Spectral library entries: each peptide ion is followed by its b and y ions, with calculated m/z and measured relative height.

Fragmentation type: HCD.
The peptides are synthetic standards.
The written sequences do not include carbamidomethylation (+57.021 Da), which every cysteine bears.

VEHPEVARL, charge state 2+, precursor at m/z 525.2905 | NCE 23
> 684.404: 999 "y6"
> 411.235: 958 "y7²⁺"
> 366.177: 638 "b3"
> 475.756: 97 "y8²⁺"
> 821.463: 94 "y7"
> 342.706: 44 "y6²⁺"
> 229.118: 40 "b2"
> 587.351: 38 "y5"
> 459.743: 31 "b8²⁺"
> 458.309: 19 "y4"
> 359.240: 12 "y3"
> 762.378: 9 "b7"
> 592.273: 8 "b5"
> 463.230: 8 "b4"
> 288.203: 6 "y2"
> 132.102: 4 "y1"

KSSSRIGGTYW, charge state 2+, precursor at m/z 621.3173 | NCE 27
> 519.272: 999 "b10²⁺"
> 1113.532: 839 "y10"
> 205.097: 612 "y1"
> 1026.500: 357 "y9"
> 1037.537: 349 "b10"
> 368.160: 325 "y2"
> 874.474: 160 "b9"
> 216.134: 115 "b2"
> 437.741: 105 "b9²⁺"
> 939.468: 77 "y8"
> 546.299: 72 "b5"
> 659.383: 71 "b6"
> 716.405: 59 "b7"
> 773.426: 56 "b8"
> 696.335: 30 "y6"
> 852.436: 23 "y7"
> 583.251: 23 "y5"
> 303.166: 21 "b3"
> 526.230: 16 "y4"
> 469.208: 12 "y3"
> 557.270: 9 "y10²⁺"
> 358.706: 8 "b7²⁺"
> 387.217: 7 "b8²⁺"

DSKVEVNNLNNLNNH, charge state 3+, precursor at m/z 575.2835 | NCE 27
> 725.333: 999 "y6"
> 886.427: 491 "b8"
> 611.290: 402 "y5"
> 443.717: 362 "b8²⁺"
> 384.163: 325 "y3"
> 156.077: 302 "y1"
> 497.247: 260 "y4"
> 559.272: 222 "b5"
> 658.341: 215 "b6"
> 772.384: 179 "b7"
> 500.259: 134 "b9²⁺"
> 430.230: 102 "b4"
> 838.417: 99 "y7"
> 270.120: 99 "y2"
> 386.695: 94 "b7²⁺"
> 557.280: 66 "b10²⁺"
> 203.066: 54 "b2"
> 363.170: 53 "y6²⁺"
> 331.161: 43 "b3"
> 614.302: 43 "b11²⁺"
> 952.460: 42 "y8"
> 419.712: 37 "y7²⁺"
> 999.511: 29 "b9"
> 670.844: 24 "b12²⁺"
> 1113.553: 23 "b10"
> 533.755: 19 "y9²⁺"
> 306.148: 17 "y5²⁺"
> 583.289: 17 "y10²⁺"
> 761.392: 16 "y13²⁺"
> 476.733: 16 "y8²⁺"
> 329.674: 13 "b6²⁺"

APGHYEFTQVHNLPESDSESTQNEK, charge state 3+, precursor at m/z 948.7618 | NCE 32
> 1350.566: 999 "y12"
> 691.318: 958 "b12²⁺"
> 747.860: 457 "b13²⁺"
> 634.296: 384 "b11²⁺"
> 1130.526: 380 "b10"
> 922.411: 235 "y8"
> 363.178: 208 "b4"
> 1241.554: 168 "y21²⁺"
> 706.337: 91 "y6"
> 1338.594: 90 "y23²⁺"
> 1124.470: 89 "y10"
> 857.879: 88 "y15²⁺"
> 1577.693: 86 "y14"
> 1031.458: 79 "b9"
> 1095.501: 78 "y19²⁺"
> 675.786: 75 "y12²⁺"
> 619.305: 69 "y5"
> 390.198: 68 "y3"
> 147.113: 63 "y1"
> 1463.650: 62 "y13"
> 518.257: 60 "y4"

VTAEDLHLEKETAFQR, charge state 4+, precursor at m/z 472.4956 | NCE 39
> 622.331: 999 "y5"
> 1008.500: 800 "b9"
> 1008.511: 800 "y8"
> 175.119: 709 "y1"
> 1121.595: 701 "y9"
> 879.457: 631 "b8"
> 879.468: 631 "y7"
> 751.373: 582 "y6"
> 521.283: 573 "y4"
> 629.831: 490 "y10²⁺"
> 201.123: 468 "b2"
> 450.246: 455 "y3"
> 303.178: 269 "y2"
> 808.407: 213 "y13²⁺"
> 686.373: 169 "y11²⁺"
> 743.886: 131 "y12²⁺"
> 843.926: 117 "y14²⁺"
> 440.232: 102 "b8²⁺"
> 440.238: 102 "y7²⁺"
> 561.301: 92 "y9²⁺"
> 1258.654: 70 "y10"
> 539.274: 46 "y13³⁺"
> 376.190: 39 "y6²⁺"

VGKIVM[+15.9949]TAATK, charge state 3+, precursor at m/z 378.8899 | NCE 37
> 248.160: 999 "y2"
> 147.113: 813 "y1"
> 319.198: 688 "y3"
> 390.235: 564 "y4"
> 491.282: 459 "y5"
> 398.276: 387 "b4"
> 638.318: 248 "y6"
> 737.386: 220 "y7"
> 285.192: 193 "b3"
> 157.097: 140 "b2"
> 497.345: 134 "b5"
> 850.470: 100 "y8"
> 644.380: 18 "b6"
> 195.621: 15 "y4²⁺"
> 489.786: 13 "y9²⁺"
> 745.428: 12 "b7"
> 369.197: 12 "y7²⁺"

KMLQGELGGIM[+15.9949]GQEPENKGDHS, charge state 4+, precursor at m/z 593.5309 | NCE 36
> 687.349: 999 "b6"
> 883.390: 969 "y8"
> 672.778: 768 "y12²⁺"
> 599.260: 674 "y11²⁺"
> 914.476: 650 "b9"
> 442.199: 623 "y8²⁺"
> 243.109: 535 "y2"
> 106.050: 455 "y1"
> 786.338: 396 "y7"
> 786.341: 396 "y15²⁺"
> 558.307: 266 "b5"
> 415.157: 250 "y4"
> 657.295: 213 "y6"
> 543.252: 201 "y5"
> 1012.433: 188 "y9"
> 800.433: 174 "b7"
> 501.285: 171 "b4"
> 373.227: 168 "b3"
> 1027.560: 138 "b10"
> 857.455: 136 "b8"
> 757.831: 127 "y14²⁺"
> 329.151: 117 "y6²⁺"
> 251.146: 116 "b4²⁺"
> 1197.513: 110 "y11"
> 448.854: 95 "y12³⁺"
> 486.549: 90 "y13³⁺"
> 429.231: 86 "b8²⁺"
> 344.178: 86 "b6²⁺"
> 295.135: 39 "y8³⁺"

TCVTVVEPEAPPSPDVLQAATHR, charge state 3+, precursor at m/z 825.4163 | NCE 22
> 843.434: 999 "y16²⁺"
> 694.868: 505 "y13²⁺"
> 907.955: 308 "y17²⁺"
> 957.489: 305 "y18²⁺"
> 262.086: 247 "b2"
> 361.154: 211 "b3"
> 789.381: 185 "b7"
> 561.270: 181 "b5"
> 660.339: 148 "b6"
> 462.202: 130 "b4"
> 1107.591: 127 "y10"
> 1057.547: 108 "y20²⁺"
> 730.386: 86 "y14²⁺"
> 1007.024: 62 "y19²⁺"
> 1388.728: 62 "y13"
> 1107.082: 37 "y21²⁺"
> 794.908: 31 "y15²⁺"
> 1086.514: 31 "b10"
> 175.119: 27 "y1"
> 1291.675: 26 "y12"
> 555.300: 24 "y5"
> 683.358: 23 "y6"
> 413.226: 16 "y3"
> 312.178: 16 "y2"
> 554.299: 14 "y10²⁺"
> 886.434: 13 "b8"
> 484.263: 11 "y4"
> 1015.477: 10 "b9"
> 448.259: 8 "y8²⁺"

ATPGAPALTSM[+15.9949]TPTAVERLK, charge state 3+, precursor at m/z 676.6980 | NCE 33
> 913.547: 999 "y8"
> 815.945: 808 "y15²⁺"
> 928.501: 325 "y18²⁺"
> 457.277: 322 "y8²⁺"
> 879.975: 197 "y17²⁺"
> 715.446: 192 "y6"
> 173.092: 191 "b2"
> 1014.594: 190 "y9"
> 545.341: 142 "y4"
> 767.419: 138 "y14²⁺"
> 731.900: 118 "y13²⁺"
> 1248.662: 113 "y11"
> 624.834: 110 "y11²⁺"
> 644.409: 107 "y5"
> 851.464: 98 "y16²⁺"
> 416.298: 58 "y3"
> 675.358: 55 "y12²⁺"
> 147.113: 51 "y1"
> 1349.709: 43 "y12"
> 260.197: 35 "y2"
> 1161.630: 34 "y10"

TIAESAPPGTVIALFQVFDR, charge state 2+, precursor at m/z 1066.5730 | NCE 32
> 780.433: 999 "y14²⁺"
> 1559.858: 764 "y14"
> 1462.805: 253 "y13"
> 995.531: 233 "y8"
> 175.119: 213 "y1"
> 1108.615: 168 "y9"
> 215.139: 142 "b2"
> 924.494: 128 "y7"
> 1207.683: 118 "y10"
> 811.410: 115 "y6"
> 1365.753: 98 "y12"
> 1630.895: 88 "y15"
> 286.176: 84 "b3"
> 664.341: 82 "y5"
> 415.219: 30 "b4"
> 290.146: 25 "y2"